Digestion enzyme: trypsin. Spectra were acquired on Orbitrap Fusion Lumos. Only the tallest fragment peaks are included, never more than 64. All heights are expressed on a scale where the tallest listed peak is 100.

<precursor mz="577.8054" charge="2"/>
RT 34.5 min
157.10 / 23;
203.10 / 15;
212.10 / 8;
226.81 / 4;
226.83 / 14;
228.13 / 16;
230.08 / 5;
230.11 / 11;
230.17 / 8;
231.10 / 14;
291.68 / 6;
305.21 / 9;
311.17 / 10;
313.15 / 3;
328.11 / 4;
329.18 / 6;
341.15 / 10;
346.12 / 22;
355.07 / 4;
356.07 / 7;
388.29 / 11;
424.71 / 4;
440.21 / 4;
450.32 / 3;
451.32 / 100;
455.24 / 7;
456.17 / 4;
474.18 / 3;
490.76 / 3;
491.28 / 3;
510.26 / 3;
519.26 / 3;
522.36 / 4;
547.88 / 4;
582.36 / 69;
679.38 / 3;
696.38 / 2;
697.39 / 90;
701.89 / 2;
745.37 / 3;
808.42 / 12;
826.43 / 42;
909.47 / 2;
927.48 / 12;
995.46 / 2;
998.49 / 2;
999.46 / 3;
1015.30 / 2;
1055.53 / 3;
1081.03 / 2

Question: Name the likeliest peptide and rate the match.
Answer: VGATEDMK[TMTpro]
ID confidence: confident, 99%

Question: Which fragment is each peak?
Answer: 451.32 is y1; 582.36 is y2; 697.39 is y3; 826.43 is y4; 927.48 is y5; 1055.53 is y7; 157.10 is b2; 228.13 is b3; 329.18 is b4; 679.38 is y3-H2O; 808.42 is y4-H2O; 909.47 is y5-H2O; 455.24 is y5-H2O^2+; 490.76 is y6-H2O^2+; 519.26 is y7-H2O^2+; 311.17 is b4-H2O; 440.21 is b5-H2O; 203.10 is internal TE-CO; 212.10 is internal GAT-H2O; 230.11 is internal GAT; 231.10 is internal TE; 328.11 is internal TED-H2O; 346.12 is internal TED; 305.21 is intact tag

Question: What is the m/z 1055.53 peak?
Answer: That peak, m/z 1055.53, is y7: the last 7 residues (GATEDMK), charge 1+.

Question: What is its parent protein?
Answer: Regulator protein pilR (pilR, Q6MMW0), residues 267 to 274.

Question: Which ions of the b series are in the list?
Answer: b2, b3 and b4.

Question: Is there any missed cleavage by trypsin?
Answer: There are none.